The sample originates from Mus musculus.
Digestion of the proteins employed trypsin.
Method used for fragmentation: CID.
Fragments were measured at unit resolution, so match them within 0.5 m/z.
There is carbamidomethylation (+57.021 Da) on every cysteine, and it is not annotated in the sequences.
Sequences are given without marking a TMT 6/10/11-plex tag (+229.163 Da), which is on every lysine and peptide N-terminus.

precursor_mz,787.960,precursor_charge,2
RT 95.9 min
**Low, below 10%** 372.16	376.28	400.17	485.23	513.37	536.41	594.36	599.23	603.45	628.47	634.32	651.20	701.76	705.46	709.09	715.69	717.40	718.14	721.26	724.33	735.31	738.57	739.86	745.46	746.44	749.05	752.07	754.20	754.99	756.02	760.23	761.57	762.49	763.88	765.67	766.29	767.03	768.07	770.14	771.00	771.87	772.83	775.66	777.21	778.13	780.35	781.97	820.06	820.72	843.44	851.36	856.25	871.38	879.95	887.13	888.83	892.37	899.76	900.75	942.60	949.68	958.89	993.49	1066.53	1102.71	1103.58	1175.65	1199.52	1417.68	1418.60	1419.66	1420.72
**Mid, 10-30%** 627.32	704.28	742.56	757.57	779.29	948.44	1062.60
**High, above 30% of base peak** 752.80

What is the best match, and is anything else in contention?
  GIINPFPACK (confidence 0.99)

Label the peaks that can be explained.
y1 = 376.28, y4 = 704.28, y5 = 851.36, y6 = 948.44, y7 = 1062.60, y8 = 1175.65, b2 = 400.17, b3 = 513.37, b4 = 627.32, b5 = 724.33, b6 = 871.38, a2 = 372.16, b4 isotope = 628.47, y4 isotope = 705.46

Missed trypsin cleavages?
The peptide contains none.

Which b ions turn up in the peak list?
b2, b3, b4, b5 and b6.